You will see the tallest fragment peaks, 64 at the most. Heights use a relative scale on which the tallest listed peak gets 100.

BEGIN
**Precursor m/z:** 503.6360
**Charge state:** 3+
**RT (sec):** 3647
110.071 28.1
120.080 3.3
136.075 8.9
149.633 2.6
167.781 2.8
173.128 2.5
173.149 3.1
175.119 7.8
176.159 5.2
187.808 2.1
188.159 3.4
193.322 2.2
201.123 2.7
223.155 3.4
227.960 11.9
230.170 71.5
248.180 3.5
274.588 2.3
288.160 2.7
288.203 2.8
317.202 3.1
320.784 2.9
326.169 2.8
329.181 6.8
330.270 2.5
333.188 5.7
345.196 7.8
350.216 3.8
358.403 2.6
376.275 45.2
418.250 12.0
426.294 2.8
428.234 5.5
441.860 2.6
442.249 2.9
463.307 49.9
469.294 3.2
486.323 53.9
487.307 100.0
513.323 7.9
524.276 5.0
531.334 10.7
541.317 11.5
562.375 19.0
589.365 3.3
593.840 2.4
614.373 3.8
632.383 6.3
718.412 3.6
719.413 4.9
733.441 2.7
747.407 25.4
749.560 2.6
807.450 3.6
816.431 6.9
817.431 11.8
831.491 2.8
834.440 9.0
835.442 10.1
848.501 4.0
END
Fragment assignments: 376.28 is y1+, 463.31 is y2+, 562.38 is y3+, 317.20 is b1+, 418.25 is b2+, 531.33 is b3+, 632.38 is b4+, 747.41 is b5+, 834.44 is b6+, 223.16 is y2-H2O++, 513.32 is b3-H2O+, 614.37 is b4-H2O+, 816.43 is b6-H2O+, 719.41 is a5+, 230.17 is intact tag
Top hit: [+229.1629]-STLTDSLVSK[+229.1629] (very strong, 99%)
PTMs: a TMT 6/10/11-plex tag on the N-terminus and a TMT 6/10/11-plex tag on K10
Error: -0.1 ppm
Explained intensity: 43%
Bonds covered: 9 of 9
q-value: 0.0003

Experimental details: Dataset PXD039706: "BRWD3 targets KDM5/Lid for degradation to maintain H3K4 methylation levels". Biological source: Drosophila melanogaster. Digestion enzyme: trypsin. Instrument: Orbitrap Fusion, HCD.